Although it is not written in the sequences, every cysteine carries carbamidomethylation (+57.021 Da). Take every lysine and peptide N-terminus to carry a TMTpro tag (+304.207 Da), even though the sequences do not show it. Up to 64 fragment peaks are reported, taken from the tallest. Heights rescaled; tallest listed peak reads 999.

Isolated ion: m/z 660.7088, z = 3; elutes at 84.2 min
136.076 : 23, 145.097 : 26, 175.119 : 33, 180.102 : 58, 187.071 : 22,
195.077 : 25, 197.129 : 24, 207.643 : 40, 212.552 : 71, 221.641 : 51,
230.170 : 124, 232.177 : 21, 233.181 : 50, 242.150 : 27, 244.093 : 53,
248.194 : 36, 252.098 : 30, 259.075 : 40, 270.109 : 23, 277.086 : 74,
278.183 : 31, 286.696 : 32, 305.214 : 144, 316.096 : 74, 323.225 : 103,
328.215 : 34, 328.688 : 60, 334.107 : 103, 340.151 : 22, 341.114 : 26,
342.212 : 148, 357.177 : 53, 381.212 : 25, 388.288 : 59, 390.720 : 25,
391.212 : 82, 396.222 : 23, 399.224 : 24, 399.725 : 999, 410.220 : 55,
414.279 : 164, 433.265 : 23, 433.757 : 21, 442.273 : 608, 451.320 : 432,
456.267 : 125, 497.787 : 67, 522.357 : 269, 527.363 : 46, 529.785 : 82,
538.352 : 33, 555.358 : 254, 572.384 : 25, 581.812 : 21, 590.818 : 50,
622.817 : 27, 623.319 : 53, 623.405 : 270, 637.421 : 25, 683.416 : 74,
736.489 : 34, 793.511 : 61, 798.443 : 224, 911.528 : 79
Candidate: HLQDLM(+15.99)EGLTAK [99%]
Mods: oxidation on M6; Formula: C74[13C]14H148N18[15N]4O26S; Calculated mass: 1979.1007 Da; Precursor mass error: +2.0 ppm; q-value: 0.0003; Measured neutral mass: 1979.105 Da; Residues whose order the peaks leave open: none
Ion assignments:
136.076 : 23 = unknown, 145.097 : 26 = unknown, 175.119 : 33 = unknown, 180.102 : 58 = unknown, 187.071 : 22 = int. EG,
195.077 : 25 = unknown, 197.129 : 24 = unknown, 207.643 : 40 = unknown, 212.552 : 71 = unknown, 221.641 : 51 = b1^2,
230.170 : 124 = unknown, 232.177 : 21 = unknown, 233.181 : 50 = unknown, 242.150 : 27 = int. LQ, 244.093 : 53 = int. QD,
248.194 : 36 = unknown, 252.098 : 30 = unknown, 259.075 : 40 = int. M(+15.99)E-18, 270.109 : 23 = unknown, 277.086 : 74 = int. M(+15.99)E,
278.183 : 31 = b2^2, 286.696 : 32 = unknown, 305.214 : 144 = cleaved tag, 316.096 : 74 = int. M(+15.99)EG-18, 323.225 : 103 = unknown,
328.215 : 34 = unknown, 328.688 : 60 = unknown, 334.107 : 103 = int. M(+15.99)EG, 340.151 : 22 = unknown, 341.114 : 26 = unknown,
342.212 : 148 = b3^2, 357.177 : 53 = int. LQD, 381.212 : 25 = unknown, 388.288 : 59 = unknown, 390.720 : 25 = b4-18^2,
391.212 : 82 = b4-17^2, 396.222 : 23 = unknown, 399.224 : 24 = unknown, 399.725 : 999 = b4^2, 410.220 : 55 = unknown,
414.279 : 164 = a1, 433.265 : 23 = unknown, 433.757 : 21 = unknown, 442.273 : 608 = b1, 451.320 : 432 = y1,
456.267 : 125 = b5^2, 497.787 : 67 = unknown, 522.357 : 269 = y2, 527.363 : 46 = a2, 529.785 : 82 = b6^2,
538.352 : 33 = unknown, 555.358 : 254 = b2, 572.384 : 25 = unknown, 581.812 : 21 = unknown, 590.818 : 50 = unknown,
622.817 : 27 = b8^2, 623.319 : 53 = unknown, 623.405 : 270 = y3, 637.421 : 25 = unknown, 683.416 : 74 = b3,
736.489 : 34 = y4, 793.511 : 61 = y5, 798.443 : 224 = b4, 911.528 : 79 = b5

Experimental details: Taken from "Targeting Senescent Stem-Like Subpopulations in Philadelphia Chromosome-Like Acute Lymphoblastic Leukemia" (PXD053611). Organism: Mus musculus. The study looks for mechanisms of therapeutic escape in CRLF2-rearranged Ph-like acute lymphoblastic leukemia patient-derived xenografts treated in vivo with the JAK inhibitor ruxolitinib. Leukemia cells harvested at five treatment timepoints from two xenograft models were combined in one TMT16 phosphoproteomics pool. The pool was fractionated, and each run is one fraction. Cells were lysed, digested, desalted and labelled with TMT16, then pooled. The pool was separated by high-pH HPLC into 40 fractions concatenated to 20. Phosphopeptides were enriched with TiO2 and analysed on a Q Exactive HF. Peptides were generated by digestion with trypsin. The instrument was Q Exactive HF, and the fragmentation method was HCD.